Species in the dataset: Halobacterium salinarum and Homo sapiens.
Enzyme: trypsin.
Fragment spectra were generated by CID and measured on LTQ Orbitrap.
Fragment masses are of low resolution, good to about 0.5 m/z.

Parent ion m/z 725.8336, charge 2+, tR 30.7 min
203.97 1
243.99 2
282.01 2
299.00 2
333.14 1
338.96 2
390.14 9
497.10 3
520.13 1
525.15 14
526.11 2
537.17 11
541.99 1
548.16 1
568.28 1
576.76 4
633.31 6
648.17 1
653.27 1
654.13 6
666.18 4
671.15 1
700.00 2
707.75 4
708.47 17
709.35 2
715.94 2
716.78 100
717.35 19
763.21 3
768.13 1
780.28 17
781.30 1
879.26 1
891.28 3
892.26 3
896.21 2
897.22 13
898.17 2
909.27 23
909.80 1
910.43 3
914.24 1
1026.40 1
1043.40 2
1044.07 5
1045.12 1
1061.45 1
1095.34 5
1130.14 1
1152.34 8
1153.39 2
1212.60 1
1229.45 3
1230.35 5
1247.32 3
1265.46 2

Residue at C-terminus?
Residue: lysine (K).

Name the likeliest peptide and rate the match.
QGLGWENEFGEGK (firm, 99%)

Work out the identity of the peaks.
- 716.78: precursor-H2O++
- 909.27: y8
- 780.28: y7
- 525.15: b5-NH3
- 897.22: b8-NH3
- 537.17: y5
- 390.14: y4
- 1152.34: y10
- 633.31: y11++
- 654.13: b6-NH3
- 1095.34: y9
- 1230.35: b11-NH3
- 576.76: y10++
- 666.18: y6
- 1229.45: b11-H2O
- 891.28: y8-H2O
- 763.21: y7-NH3
- 898.17: b8-NH3 isotope
- 526.11: b5-NH3 isotope
- 1153.39: y10 isotope
- 914.24: b8
- 781.30: y7 isotope
- 203.97: y2

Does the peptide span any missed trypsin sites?
None were missed.

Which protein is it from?
Catalase-peroxidase (katG, O73955, Halobacterium salinarum), residues 275 to 287.

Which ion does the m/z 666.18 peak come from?
Identity of m/z 666.18: y6 - the last 6 residues (EFGEGK), charge 1+.